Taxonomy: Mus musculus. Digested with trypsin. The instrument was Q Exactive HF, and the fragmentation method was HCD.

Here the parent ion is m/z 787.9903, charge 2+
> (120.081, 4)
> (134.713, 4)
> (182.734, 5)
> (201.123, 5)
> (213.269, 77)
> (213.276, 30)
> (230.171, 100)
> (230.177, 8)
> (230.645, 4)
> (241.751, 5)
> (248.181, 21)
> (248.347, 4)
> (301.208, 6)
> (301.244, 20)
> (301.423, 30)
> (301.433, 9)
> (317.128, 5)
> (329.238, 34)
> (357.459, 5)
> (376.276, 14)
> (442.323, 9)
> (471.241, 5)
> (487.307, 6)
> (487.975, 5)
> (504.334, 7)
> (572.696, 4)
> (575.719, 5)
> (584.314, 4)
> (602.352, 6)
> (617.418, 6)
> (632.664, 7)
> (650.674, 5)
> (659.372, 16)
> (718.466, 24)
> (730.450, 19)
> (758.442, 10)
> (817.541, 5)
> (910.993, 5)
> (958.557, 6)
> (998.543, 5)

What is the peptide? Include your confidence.
[+229.1629]-VLC[+57.0215]GVVTIQK[+229.1629] (99%)

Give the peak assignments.
  230.171 whole tag
  301.244 a1
  317.128 internal C[+57.0215]GV
  329.238 b1
  376.276 y1
  442.323 b2
  504.334 y2
  602.352 b3
  617.418 y3
  659.372 b4
  718.466 y4
  730.450 a5
  758.442 b5
  817.541 y5
  958.557 b7

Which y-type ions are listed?
y1, y2, y3, y4 and y5.

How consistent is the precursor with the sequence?
The computed m/z is 787.9888; the error is therefore +1.9 ppm.

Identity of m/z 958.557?
Identity of m/z 958.557: b7 - the first 7 residues (VLCGVVT), charge 1+.

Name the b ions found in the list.
b1, b2, b3, b4, b5 and b7.